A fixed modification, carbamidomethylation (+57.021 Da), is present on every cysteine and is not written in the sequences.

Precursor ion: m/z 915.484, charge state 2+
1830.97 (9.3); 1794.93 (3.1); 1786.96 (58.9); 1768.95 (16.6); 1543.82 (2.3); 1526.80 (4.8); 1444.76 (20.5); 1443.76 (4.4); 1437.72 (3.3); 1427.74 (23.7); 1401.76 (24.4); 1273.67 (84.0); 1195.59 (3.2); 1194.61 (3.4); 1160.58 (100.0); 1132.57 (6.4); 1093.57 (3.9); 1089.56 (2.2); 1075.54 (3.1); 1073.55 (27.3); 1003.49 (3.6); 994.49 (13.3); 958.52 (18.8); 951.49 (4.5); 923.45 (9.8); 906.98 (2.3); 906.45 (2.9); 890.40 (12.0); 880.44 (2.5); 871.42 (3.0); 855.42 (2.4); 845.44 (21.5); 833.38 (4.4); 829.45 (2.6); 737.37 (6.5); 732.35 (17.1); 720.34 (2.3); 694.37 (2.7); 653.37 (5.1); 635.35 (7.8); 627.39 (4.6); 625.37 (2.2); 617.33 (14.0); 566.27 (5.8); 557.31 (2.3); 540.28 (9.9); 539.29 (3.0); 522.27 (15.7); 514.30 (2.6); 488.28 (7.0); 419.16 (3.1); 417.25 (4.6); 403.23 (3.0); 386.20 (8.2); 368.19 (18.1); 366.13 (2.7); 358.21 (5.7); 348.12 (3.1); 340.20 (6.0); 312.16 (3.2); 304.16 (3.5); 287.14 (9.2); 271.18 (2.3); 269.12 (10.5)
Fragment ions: 304.16 is y2 +ER | 417.25 is y3 +L | 488.28 is y4 +A | 617.33 is y5 +E | 732.35 is y6 +D | 845.44 is y7 +L | 958.52 is y8 +L | 1073.55 is y9 +D | 1160.58 is y10 +S | 1273.67 is y11 +L | 1444.76 is y12 +K[+43.0058] | 1543.82 is y13 +V | 287.14 is b4 | 386.20 is b5 +V | 557.31 is b6 +K[+43.0058] | 1526.80 is b15 | 1427.74 is y12-NH3 | 269.12 is b4-H2O | 368.19 is b5-H2O | 539.29 is b6-H2O | 540.28 is b6-NH3 | 653.37 is b7-NH3 | 855.42 is b9-NH3 | 358.21 is a5 | 906.98 is prec-NH3²⁺ | 271.18 is int(VK[+43.0058])
Best candidate: AGGTVK[+43.0058]LSDLLDEALER (0.90)
Share of listed intensity explained: 61%; Cleavages seen: 12 of 16; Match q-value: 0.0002; Stretches of unproven order: A1-T4, E16-R17

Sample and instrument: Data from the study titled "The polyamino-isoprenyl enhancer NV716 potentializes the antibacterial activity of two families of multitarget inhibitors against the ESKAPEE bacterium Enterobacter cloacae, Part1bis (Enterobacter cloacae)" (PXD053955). Material from Enterobacter cloacae was analysed. Sample conditions: strain: ATCC 23355; material: cell lysate; extract: streptavidin enrichment of click-labelled proteins. Digested with trypsin. The instrument used was Q Exactive Plus. Peaks come from MaxQuant's processed lists, in which most multiply charged fragments are given as 1+.